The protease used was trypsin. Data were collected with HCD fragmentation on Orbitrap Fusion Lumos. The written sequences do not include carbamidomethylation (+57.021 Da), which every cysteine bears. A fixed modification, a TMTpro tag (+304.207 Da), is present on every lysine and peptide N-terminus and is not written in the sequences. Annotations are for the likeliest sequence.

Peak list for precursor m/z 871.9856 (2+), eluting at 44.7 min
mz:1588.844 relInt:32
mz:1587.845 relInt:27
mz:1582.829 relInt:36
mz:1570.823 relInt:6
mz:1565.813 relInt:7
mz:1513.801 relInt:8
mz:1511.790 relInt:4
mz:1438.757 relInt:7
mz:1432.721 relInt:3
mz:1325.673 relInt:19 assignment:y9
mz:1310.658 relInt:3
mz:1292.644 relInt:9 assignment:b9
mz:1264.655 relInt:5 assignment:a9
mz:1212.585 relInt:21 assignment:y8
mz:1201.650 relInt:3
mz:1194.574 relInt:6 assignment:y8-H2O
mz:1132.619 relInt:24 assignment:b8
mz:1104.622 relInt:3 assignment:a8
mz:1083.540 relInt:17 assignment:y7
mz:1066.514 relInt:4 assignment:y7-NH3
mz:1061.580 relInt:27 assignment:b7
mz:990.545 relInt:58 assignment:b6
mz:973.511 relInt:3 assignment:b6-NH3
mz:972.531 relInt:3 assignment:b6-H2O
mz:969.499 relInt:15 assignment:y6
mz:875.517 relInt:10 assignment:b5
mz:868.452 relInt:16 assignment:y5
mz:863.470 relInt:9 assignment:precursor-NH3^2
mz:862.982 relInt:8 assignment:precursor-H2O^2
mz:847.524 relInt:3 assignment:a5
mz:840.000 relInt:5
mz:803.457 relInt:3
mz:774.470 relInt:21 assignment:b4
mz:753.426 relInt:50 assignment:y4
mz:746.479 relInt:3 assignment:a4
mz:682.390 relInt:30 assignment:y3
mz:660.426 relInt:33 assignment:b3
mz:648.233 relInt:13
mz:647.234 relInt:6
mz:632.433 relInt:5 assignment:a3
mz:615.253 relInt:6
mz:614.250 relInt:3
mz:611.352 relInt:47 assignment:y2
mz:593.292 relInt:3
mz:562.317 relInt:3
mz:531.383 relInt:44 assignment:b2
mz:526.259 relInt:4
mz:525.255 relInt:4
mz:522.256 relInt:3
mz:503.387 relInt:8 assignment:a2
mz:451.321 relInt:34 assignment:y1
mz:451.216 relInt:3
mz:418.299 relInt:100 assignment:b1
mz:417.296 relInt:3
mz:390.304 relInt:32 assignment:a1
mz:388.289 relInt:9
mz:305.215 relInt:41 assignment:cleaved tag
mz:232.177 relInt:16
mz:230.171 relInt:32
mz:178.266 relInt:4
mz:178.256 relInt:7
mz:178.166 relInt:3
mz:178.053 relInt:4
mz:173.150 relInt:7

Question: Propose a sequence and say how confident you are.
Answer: LIENTDAACK
Assignment confidence: very high
Could also be: none

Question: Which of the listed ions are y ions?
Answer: y1, y2, y3, y4, y5, y6, y7, y8 and y9.

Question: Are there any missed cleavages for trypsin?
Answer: No.

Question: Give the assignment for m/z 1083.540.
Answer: m/z 1083.540 is due to y7, that is, the last 7 residues (NTDAACK), charge 1+.